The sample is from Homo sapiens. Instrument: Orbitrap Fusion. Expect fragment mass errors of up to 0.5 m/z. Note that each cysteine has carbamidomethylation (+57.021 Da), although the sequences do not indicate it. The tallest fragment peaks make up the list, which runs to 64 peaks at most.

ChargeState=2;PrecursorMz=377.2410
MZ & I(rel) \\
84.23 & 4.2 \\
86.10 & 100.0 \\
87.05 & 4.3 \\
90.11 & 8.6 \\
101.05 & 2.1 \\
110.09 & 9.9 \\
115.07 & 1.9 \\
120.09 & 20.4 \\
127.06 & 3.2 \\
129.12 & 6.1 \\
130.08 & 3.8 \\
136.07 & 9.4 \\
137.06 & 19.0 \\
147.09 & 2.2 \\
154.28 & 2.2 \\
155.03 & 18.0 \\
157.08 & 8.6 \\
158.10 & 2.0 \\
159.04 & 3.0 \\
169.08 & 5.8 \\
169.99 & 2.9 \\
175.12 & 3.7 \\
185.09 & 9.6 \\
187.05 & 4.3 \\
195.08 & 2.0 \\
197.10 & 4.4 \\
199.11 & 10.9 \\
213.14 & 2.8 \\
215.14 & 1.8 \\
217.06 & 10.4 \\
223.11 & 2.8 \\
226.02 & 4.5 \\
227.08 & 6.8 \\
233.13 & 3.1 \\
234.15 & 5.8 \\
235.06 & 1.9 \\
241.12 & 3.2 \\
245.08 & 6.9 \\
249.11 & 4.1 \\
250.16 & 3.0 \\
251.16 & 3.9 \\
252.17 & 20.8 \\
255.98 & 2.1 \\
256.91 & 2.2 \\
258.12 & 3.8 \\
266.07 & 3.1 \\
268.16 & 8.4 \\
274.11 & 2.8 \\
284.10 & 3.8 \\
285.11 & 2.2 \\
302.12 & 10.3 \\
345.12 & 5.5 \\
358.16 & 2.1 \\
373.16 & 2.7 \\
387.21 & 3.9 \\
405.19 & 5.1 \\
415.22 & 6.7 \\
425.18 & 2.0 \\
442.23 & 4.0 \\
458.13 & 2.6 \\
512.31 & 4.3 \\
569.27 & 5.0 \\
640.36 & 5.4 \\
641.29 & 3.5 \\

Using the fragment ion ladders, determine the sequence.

With a charge of 2+, the precursor at m/z 377.2410 amounts to 752.467 Da as a neutral molecule.

The y ladder begins at 19.018 (water plus a proton) and is read from the C-terminus:
y? 155.03: +136.01 = a stretch of undetermined residues
y? 268.16: +113.13 = L/I
y? 415.22: +147.06 = F
y? 512.31: +97.09 = P
y? 569.27: +56.96 = G
y? 640.36: +71.09 = A
From the last y ion up to MH+: 113.11 = L/I

These singly charged ions give only part of the sequence: LAGPFL[136.01]. L is written for L/I.

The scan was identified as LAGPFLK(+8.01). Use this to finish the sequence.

136.01: K(+8.01), 136.109 by calculation
Total: 752.468 Da calculated, 752.467 Da from the precursor.

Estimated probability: 0.99
Annotated peaks: 120.09 immonium F | 137.06 y1-H2O | 155.03 y1 | 185.09 b2 | 157.08 a2 | 268.16 y2 | 415.22 y3 | 640.36 y6 | 569.27 y5 | 512.31 y4 | 251.16 y2-NH3